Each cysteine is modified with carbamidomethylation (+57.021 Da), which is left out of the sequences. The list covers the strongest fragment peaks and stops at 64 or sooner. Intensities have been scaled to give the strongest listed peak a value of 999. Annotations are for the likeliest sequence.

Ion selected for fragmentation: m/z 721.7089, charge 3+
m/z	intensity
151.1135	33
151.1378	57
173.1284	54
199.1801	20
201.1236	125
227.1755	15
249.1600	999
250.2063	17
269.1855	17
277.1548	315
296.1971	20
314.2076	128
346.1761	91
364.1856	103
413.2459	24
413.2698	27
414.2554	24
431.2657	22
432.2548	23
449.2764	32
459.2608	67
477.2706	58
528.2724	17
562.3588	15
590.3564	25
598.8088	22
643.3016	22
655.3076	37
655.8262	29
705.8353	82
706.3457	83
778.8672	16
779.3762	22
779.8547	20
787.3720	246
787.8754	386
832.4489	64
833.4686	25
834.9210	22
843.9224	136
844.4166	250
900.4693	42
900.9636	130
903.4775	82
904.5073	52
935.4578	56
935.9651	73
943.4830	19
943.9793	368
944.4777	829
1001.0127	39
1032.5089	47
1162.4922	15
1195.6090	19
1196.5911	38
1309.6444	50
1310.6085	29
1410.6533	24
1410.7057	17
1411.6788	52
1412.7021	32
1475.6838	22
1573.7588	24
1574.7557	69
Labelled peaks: 151.1378 = y1; 173.1284 = internal-IS-CO; 199.1801 = internal-LI-CO; 201.1236 = internal-IS; 227.1755 = internal-LI; 249.1600 = a2; 250.2063 = y2; 277.1548 = b2; 296.1971 = internal-ISL-H2O; 314.2076 = internal-ISL; 346.1761 = b3-H2O; 364.1856 = b3; 413.2698 = y3; 449.2764 = a4; 459.2608 = b4-H2O; 477.2706 = b4; 562.3588 = a5; 590.3564 = b5; 778.8672 = y13-NH3^2; 834.9210 = y14-H2O^2; 843.9224 = y14^2; 844.4166 = y14^2 13C; 900.4693 = y15^2; 943.9793 = y16^2; 1195.6090 = y10; 1309.6444 = y11; 1410.7057 = y12; 1573.7588 = y13
Ranked matches:
* YISLIYTNYEAGK[+4.0251]DDYVK[+4.0251] - 99%
Modifications: a SILAC label on K13 and a SILAC label on K18; Precursor error: +1.2 ppm; Cleavages seen: 10 of 17; Protein's organism: Homo sapiens; Measured neutral mass: 2162.105 Da; Stretches of unproven order: Y1-I2, Y9-D15

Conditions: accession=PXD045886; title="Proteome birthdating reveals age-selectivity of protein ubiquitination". The analysed material came from Homo sapiens. Experimental condition: treatment: vehicle (DMSO). The protease used was trypsin. The instrument was Orbitrap Fusion Lumos, and the fragmentation method was HCD.